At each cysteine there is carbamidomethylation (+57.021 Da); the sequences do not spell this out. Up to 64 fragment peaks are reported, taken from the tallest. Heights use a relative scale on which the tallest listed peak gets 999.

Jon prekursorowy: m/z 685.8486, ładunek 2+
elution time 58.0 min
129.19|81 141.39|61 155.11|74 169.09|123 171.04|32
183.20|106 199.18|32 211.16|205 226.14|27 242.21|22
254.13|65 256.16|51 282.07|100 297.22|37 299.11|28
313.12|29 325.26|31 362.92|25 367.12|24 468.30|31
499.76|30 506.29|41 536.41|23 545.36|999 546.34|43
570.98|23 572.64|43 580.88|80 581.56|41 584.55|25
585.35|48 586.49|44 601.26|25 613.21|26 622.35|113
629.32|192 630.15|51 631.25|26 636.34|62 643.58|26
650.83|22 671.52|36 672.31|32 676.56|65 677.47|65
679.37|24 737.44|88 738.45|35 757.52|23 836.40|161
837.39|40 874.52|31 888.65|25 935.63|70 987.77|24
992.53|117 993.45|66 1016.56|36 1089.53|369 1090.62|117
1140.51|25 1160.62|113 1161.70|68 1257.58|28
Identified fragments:
a2	183.20
b2	211.16
b3	282.07
y7^2+	468.30
y9^2+	545.36
y10^2+	580.88
y4	622.35
y11^2+	629.32
y5	737.44
y5 M+1	738.45
y6	836.40
y6 M+1	837.39
y7	935.63
y8	992.53
y8 M+1	993.45
y9	1089.53
y9 M+1	1090.62
y10	1160.62
y10 M+1	1161.70
y11	1257.58
Sequence: IPAPGVVDCTWR
Confidence in the match: 0.99
Monoisotopic mass: 1369.6813 Da
Explained intensity: 64%
Order not shown by the fragments: C9-R12

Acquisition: Organism: Methylorubrum extorquens PA1. The sample: strain: PA1; material: bacterial cells. The digestion used trypsin. The peptide ions were fragmented by HCD; the mass spectrometer was Orbitrap Fusion. Fragments were measured at unit resolution, so match them within 0.5 m/z.